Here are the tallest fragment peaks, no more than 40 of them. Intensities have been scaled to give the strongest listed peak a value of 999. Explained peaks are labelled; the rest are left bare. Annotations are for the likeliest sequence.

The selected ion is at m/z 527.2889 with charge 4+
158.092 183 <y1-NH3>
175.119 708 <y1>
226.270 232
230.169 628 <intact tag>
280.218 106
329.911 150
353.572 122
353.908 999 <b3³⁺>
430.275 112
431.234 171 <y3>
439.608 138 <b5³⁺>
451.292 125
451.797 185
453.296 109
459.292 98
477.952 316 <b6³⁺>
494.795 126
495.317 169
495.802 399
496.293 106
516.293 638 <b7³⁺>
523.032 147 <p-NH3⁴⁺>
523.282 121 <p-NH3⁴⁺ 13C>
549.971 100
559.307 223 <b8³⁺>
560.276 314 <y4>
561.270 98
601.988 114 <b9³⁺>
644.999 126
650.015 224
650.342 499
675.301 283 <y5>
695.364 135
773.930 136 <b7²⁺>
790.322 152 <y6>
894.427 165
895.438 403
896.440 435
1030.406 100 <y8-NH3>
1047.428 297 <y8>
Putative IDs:
1. (tmt)-K(tmt)K(tmt)DQEDDEQQR	near certain
PTMs: a TMT 6/10/11-plex tag on the N-terminus, a TMT 6/10/11-plex tag on K1 and a TMT 6/10/11-plex tag on K2 | Molecular formula: C79[13C]12H151N22[15N]3O31 | Precursor mass error: -2.7 ppm | Bonds covered: 7 of 10 | Source protein: Rab GTPase-binding effector protein 1 (RABEP1, Q15276) | Taxon: Homo sapiens | Precursor neutral mass: 2105.126 Da

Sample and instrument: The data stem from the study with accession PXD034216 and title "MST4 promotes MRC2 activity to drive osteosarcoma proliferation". Origin (species): Homo sapiens. Experimental condition: strain: SaOS-2; material: osteosarcoma cells; tmt mix: MST4 overexpression and empty vector control, three replicates each. Proteins were cut into peptides with trypsin. For these measurements the instrument was Orbitrap Fusion and fragmentation was done by HCD.